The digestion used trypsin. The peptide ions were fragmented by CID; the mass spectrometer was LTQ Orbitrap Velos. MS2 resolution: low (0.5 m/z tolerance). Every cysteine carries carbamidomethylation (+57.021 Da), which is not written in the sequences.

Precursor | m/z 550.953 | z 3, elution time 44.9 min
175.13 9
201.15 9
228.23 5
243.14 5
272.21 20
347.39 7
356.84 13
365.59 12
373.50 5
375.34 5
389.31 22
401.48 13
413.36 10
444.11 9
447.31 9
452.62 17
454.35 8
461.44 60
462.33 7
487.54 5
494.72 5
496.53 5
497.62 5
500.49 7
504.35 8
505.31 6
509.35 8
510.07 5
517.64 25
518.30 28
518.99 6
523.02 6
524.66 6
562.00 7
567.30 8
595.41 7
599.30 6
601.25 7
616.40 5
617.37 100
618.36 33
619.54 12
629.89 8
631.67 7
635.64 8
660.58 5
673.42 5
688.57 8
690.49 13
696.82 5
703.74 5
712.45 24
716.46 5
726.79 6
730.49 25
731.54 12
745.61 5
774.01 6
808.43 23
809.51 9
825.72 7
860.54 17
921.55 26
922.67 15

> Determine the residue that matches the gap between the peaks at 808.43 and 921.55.
The match is leucine or isoleucine (L/I): gap 113.12, residue mass 113.08.

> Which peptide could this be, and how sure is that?
NIHVTQDLLSEEPR
Match confidence: 0.99

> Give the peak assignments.
  175.13 y1
  201.15 y3^2
  228.23 b2
  272.21 y2
  413.36 y7-H2O^2
  447.31 b4-NH3
  461.44 b8^2
  599.30 y5-H2O
  617.37 y5
  618.36 y5 M+1
  690.49 b12^2
  712.45 y12^2 or y6-H2O
  730.49 y6
  731.54 y6 M+1
  808.43 b7
  809.51 b7 M+1
  921.55 b8
  922.67 b8 M+1

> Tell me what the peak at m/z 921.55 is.
m/z 921.55 is due to b8, that is, the first 8 residues (NIHVTQDL), charge 1+.

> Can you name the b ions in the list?
b2, b7, b8 and b12.

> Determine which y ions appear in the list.
y1, y2, y3, y5 and y6.